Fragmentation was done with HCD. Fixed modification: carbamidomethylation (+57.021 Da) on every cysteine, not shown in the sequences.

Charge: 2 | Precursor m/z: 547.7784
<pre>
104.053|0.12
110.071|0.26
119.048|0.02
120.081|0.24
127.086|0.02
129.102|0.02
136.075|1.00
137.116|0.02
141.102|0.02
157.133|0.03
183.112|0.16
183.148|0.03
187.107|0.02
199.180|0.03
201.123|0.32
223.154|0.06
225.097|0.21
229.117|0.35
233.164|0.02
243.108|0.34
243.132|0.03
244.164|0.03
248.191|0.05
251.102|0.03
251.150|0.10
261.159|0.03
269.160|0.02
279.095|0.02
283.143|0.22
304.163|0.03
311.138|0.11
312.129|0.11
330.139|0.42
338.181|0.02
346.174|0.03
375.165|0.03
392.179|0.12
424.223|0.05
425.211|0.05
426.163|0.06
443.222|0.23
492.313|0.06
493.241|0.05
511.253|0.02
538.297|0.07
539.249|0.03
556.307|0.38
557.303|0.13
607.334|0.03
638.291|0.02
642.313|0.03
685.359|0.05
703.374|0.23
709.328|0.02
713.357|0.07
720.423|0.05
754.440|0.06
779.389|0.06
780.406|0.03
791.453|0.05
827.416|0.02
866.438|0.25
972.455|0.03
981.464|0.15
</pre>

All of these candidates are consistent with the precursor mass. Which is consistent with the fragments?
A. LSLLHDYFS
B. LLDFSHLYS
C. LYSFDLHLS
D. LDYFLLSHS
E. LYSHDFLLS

D

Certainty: 99%
Marked peaks: 243.108: y2, 330.139: y3, 443.222: y4, 556.307: y5, 703.374: y6, 866.438: y7, 981.464: y8, 229.117: b2, 392.179: b3, 539.249: b4, 225.097: y2-H2O, 312.129: y3-H2O, 425.211: y4-H2O, 538.297: y5-H2O, 685.359: y6-H2O, 201.123: a2, 511.253: a4, 233.164: FL-CO internal, 251.102: DY-CO internal, 261.159: FL internal, 279.095: DY internal, 283.143: YF-CO internal, 311.138: YF internal, 338.181: LSH internal, 424.223: YFL internal, 426.163: DYF internal, 110.071: immonium H, 120.081: immonium F, 136.075: immonium Y